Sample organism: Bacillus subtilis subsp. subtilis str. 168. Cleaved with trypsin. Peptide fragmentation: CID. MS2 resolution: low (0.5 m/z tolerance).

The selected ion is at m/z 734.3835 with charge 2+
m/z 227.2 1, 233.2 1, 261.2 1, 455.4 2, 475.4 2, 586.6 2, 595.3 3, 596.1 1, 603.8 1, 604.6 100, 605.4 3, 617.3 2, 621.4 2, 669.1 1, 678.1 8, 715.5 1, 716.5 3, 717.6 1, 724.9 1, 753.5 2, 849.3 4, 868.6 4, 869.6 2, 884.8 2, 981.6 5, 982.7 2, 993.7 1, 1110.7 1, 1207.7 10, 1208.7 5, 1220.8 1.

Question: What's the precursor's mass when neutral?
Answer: Evaluating 2 × (m/z − 1.00728) gives 1466.752 Da.

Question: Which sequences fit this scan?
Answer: IFPEIDYDKVTK
Assignment confidence: 99%

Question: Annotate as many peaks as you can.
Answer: 233.2 a2, 475.4 y4, 595.3 y10-H2O++, 604.6 y10++, 678.1 y11++, 753.5 y6, 868.6 y7, 869.6 y7 M+1, 981.6 y8, 982.7 y8 M+1, 1207.7 y10, 1208.7 y10 M+1

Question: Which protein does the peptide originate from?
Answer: Large ribosomal subunit protein uL5 (rplE, P12877), residues 137 to 148.

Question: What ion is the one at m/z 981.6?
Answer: Ion: y8. m/z: 981.6. Corresponds to the last 8 residues (IDYDKVTK), charge 1+.